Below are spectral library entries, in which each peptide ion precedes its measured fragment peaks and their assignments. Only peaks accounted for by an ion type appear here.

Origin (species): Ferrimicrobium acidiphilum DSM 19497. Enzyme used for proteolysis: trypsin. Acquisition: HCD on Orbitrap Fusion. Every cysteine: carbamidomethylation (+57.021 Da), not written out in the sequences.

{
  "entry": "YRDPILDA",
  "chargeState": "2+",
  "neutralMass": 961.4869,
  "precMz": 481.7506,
  "mass_to_charge": [187.072, 205.082, 229.119, 303.146, 418.169, 435.198, 532.255, 617.342, 645.339, 730.426, 758.423, 873.448],
  "I": [15, 53, 28, 10, 10, 17, 29, 66, 100, 43, 63, 21],
  "ion": ["y2-H2O+", "y2+", "internal-LD", "b2-NH3+", "b3-NH3+", "b3+", "b4+", "a5+", "b5+", "a6+", "b6+", "b7+"]
}
P(correct): 0.99

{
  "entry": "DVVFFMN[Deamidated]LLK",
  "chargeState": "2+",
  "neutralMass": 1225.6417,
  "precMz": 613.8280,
  "mass_to_charge": [120.081, 129.102, 147.112, 187.108, 215.103, 219.150, 247.144, 260.197, 267.148, 295.147, 314.172, 342.206, 360.158, 373.282, 394.144, 394.210, 473.246, 488.310, 507.229, 541.214, 619.349, 766.418, 913.486, 1012.554],
  "I": [10, 2, 2, 80, 64, 14, 7, 4, 4, 3, 20, 3, 6, 7, 10, 3, 2, 8, 6, 10, 19, 63, 100, 46],
  "ion": ["imm(F)", "y1-H2O+", "y1+", "a2+", "b2+", "internal-VF-CO", "internal-VF", "y2+", "internal-FF-CO", "internal-FF", "b3+", "internal-N[Deamidated]LL", "internal-MN[Deamidated]L", "y3+", "internal-FMN[Deamidated]", "internal-VFF", "internal-MN[Deamidated]LL", "y4+", "internal-FMN[Deamidated]L", "internal-FFMN[Deamidated]", "y5+", "y6+", "y7+", "y8+"]
}
P(correct): 0.99

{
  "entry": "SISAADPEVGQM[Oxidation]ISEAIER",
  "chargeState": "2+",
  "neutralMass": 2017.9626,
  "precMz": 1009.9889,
  "mass_to_charge": [159.076, 173.128, 175.119, 201.123, 227.102, 270.144, 288.157, 304.159, 326.171, 341.182, 342.129, 345.141, 359.191, 412.222, 417.245, 430.228, 488.285, 527.241, 545.255, 617.328, 704.359, 737.866, 771.366, 795.378, 817.444, 870.412, 964.480, 1085.563, 1092.534, 1149.560, 1184.626, 1248.629, 1377.664, 1410.727, 1474.724, 1589.750, 1660.792],
  "I": [5, 9, 4, 11, 10, 6, 7, 6, 7, 13, 4, 24, 4, 8, 4, 5, 8, 6, 11, 4, 15, 57, 4, 4, 11, 7, 11, 29, 5, 67, 11, 24, 7, 46, 100, 26, 8],
  "ion": ["internal-SA", "a2+", "y1+", "b2+", "internal-PE", "b3-H2O+", "b3+", "y2+", "internal-PEV", "b4-H2O+", "internal-DPE", "internal-SAAD", "b4+", "b5-H2O+", "y3+", "b5+", "y4+", "b6-H2O+", "b6+", "y5+", "y6+", "y13++", "b8+", "y14++", "y7+", "b9+", "y8+", "y10-CH4SO+", "y9+", "y10+", "y11-CH4SO+", "y11+", "y12+", "y13-CH4SO+", "y13+", "y14+", "y15+"]
}
P(correct): 0.99

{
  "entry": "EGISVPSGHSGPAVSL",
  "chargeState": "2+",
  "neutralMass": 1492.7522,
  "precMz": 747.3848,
  "mass_to_charge": [132.102, 159.112, 187.071, 187.108, 201.124, 219.134, 272.160, 282.145, 300.156, 369.177, 379.172, 387.188, 458.261, 466.202, 468.246, 486.256, 504.760, 543.318, 579.774, 588.792, 824.424, 911.466, 990.494, 1008.512, 1107.579, 1158.566, 1159.572, 1176.571, 1194.609, 1257.624, 1275.630],
  "I": [1, 2, 7, 3, 2, 8, 3, 2, 6, 13, 2, 6, 6, 2, 13, 3, 4, 1, 2, 2, 3, 2, 6, 100, 7, 2, 2, 4, 12, 2, 4],
  "ion": ["y1+", "internal-SV-CO", "b2+", "internal-SV", "y2-H2O+", "y2+", "a3+", "b3-H2O+", "b3+", "b4-H2O+", "internal-PSGH", "b4+", "a5+", "internal-PSGHS", "b5-H2O+", "b5+", "y11++", "y6+", "b13-H2O++", "b13++", "y9+", "y10+", "y11-H2O+", "y11+", "y12+", "b13-H2O+", "b13-H2O+ iso1", "b13+", "y13+", "b14-H2O+", "b14+"]
}
P(correct): 0.99